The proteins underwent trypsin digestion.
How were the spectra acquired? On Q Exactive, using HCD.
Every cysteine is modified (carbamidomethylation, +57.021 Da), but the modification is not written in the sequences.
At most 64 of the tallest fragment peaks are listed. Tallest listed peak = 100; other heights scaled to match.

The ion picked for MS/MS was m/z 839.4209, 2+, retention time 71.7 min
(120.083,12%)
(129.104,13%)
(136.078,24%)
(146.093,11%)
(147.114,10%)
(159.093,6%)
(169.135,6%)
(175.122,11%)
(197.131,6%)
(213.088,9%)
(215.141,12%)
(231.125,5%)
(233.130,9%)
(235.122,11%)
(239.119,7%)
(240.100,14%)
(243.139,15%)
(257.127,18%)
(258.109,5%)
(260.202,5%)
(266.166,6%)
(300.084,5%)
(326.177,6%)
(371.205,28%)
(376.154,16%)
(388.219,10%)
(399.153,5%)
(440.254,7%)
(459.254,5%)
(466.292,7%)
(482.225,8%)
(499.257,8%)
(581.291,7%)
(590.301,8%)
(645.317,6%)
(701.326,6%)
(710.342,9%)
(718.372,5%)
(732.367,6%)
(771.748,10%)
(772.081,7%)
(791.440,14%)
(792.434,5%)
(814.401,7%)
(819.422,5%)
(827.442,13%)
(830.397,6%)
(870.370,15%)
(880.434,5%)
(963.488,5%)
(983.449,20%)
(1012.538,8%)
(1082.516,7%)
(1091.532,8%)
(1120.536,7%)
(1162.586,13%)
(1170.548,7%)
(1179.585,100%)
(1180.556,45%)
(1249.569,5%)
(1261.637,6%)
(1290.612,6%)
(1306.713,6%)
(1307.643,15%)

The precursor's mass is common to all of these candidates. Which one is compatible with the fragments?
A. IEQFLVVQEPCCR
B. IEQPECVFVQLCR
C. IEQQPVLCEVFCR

(C)
Looking at matched b and y ions, we get 2 for A, 2 for B and 10 for C.

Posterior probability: 0.99
Assignments: [(175.122, "y1+"), (482.225, "y3+"), (581.291, "y4+"), (710.342, "y5+"), (870.370, "y6+"), (983.449, "y7+"), (1082.516, "y8+"), (1179.585, "y9+"), (590.301, "y9++"), (1307.643, "y10+"), (243.139, "b2+"), (371.205, "b3+"), (499.257, "b4+"), (1290.612, "y10-NH3+"), (645.317, "y10-H2O++"), (791.440, "b7-NH3+"), (215.141, "a2+"), (120.083, "Imm-F")]